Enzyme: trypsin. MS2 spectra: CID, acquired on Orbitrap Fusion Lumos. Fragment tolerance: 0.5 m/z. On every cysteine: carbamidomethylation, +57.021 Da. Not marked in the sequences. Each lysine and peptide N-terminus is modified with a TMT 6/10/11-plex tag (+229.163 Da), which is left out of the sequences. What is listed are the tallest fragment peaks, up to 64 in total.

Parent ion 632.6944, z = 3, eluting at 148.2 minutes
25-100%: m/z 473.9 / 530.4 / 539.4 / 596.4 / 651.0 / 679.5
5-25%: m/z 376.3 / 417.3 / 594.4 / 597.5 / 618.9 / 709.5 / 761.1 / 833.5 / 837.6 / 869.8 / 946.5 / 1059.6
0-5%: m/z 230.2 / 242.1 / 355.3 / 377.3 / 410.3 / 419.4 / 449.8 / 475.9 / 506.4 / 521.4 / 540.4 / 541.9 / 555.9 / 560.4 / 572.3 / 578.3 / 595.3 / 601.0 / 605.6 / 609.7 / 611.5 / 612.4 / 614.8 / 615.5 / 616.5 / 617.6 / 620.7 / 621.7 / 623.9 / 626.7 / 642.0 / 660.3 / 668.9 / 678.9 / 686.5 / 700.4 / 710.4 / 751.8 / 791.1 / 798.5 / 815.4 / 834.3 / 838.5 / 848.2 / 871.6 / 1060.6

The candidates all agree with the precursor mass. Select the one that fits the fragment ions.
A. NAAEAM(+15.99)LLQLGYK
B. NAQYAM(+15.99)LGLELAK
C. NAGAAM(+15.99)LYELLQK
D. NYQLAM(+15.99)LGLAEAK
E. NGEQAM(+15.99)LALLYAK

It's A: NAAEAM(+15.99)LLQLGYK. Matching b and y ions: 14 for A, 2 for B, 5 for C, 2 for D and 3 for E.

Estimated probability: 99%
Fragment ions: 376.3 -> y1, 377.3 -> y1 iso1, 417.3 -> b6^2, 419.4 -> y5^2, 473.9 -> b7^2, 530.4 -> b8^2, 539.4 -> y2, 540.4 -> y2 iso1, 594.4 -> b9^2, 596.4 -> y3, 597.5 -> y3 iso1, 615.5 -> b4, 651.0 -> b10^2, 679.5 -> b11^2, 709.5 -> y4, 710.4 -> y4 iso1, 761.1 -> b12^2, 833.5 -> b6, 834.3 -> b6 iso1, 837.6 -> y5, 838.5 -> y5 iso1, 946.5 -> b7, 1059.6 -> b8, 1060.6 -> b8 iso1